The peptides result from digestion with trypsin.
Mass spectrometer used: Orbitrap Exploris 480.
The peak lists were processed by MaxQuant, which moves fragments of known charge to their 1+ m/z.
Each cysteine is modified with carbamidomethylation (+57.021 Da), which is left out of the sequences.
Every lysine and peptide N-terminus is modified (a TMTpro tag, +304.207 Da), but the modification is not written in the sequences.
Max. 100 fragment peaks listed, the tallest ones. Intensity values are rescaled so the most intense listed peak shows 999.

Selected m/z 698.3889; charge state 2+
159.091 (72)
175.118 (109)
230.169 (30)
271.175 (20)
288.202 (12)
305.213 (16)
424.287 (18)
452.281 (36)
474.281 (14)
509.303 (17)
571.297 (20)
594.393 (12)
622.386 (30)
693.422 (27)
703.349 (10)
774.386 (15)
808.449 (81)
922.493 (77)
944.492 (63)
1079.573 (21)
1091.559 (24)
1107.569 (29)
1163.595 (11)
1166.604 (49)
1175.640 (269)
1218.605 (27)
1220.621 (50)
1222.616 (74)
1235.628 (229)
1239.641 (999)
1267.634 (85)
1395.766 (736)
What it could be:
1) FGLADNWIR [confident]
Chemical formula: C59[13C]7H99N15[15N]2O16
Precursor error: +0.1 ppm
Matched intensity: 42%
Residues whose order the peaks leave open: none
Ion assignments:
159.09 → imm(W)
175.12 → y1
271.18 → y2-NH3
288.20 → y2
305.21 → tag ion
424.29 → a1
452.28 → b1
474.28 → y3
509.30 → b2
571.30 → y4-NH3
594.39 → a3
622.39 → b3
693.42 → b4
703.35 → y5
774.39 → y6
808.45 → b5
922.49 → b6
944.49 → y8
1395.77 → precursor